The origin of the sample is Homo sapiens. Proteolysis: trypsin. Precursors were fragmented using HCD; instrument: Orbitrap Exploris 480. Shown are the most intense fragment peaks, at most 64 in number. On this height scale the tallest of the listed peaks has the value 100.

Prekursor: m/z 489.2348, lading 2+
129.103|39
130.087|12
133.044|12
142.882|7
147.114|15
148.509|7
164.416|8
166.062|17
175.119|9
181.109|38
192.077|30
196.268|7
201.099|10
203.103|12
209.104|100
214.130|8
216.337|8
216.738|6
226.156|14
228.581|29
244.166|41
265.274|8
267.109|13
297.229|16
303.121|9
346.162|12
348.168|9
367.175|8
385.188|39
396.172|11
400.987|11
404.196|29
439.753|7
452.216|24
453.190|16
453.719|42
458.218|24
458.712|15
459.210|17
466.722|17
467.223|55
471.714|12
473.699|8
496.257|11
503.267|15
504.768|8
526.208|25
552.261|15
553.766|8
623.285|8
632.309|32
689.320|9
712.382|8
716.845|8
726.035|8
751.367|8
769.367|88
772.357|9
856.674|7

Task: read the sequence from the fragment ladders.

Precursor m/z 489.2348, charge 2+, neutral mass 976.455 Da.

The y-ion series, read from the C-terminus, with a start of 19.018 (water plus a proton):
y1 147.114: +128.096 = K
y2 244.166: +97.052 = P
y3 404.196: +160.030 = C(+57.02)
y4 503.267: +99.071 = V
y5 632.309: +129.042 = E
y6 769.367: +137.058 = H
MH+ exceeds the last y ion by 208.10, corresponding to a mass that would fit A + H

b ions read from the N-terminal end; the starting point is a proton (1.007):
b2 209.104: +208.097 = a mass that would fit A + H
b3 346.162: +137.058 = H

These singly charged ions give only part of the sequence: {208.097}HEVC(cam)PK.

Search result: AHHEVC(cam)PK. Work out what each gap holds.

AH weighs 208.096, for the gap of 208.097.
The whole peptide comes to 976.455 Da, against 976.455 measured.

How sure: very high, 99%
What each peak is:
ion	m/z
y1-H2O	129.103
y1-NH3	130.087
imm(C(cam))	133.044
y1	147.114
a2	181.109
b2	209.104
y2-H2O	226.156
y2	244.166
int(HE)	267.109
b3	346.162
y6(2+)	385.188
y3	404.196
y7(2+)	453.719
y4	503.267
int(HEVC(cam))	526.208
y5	632.309
y6	769.367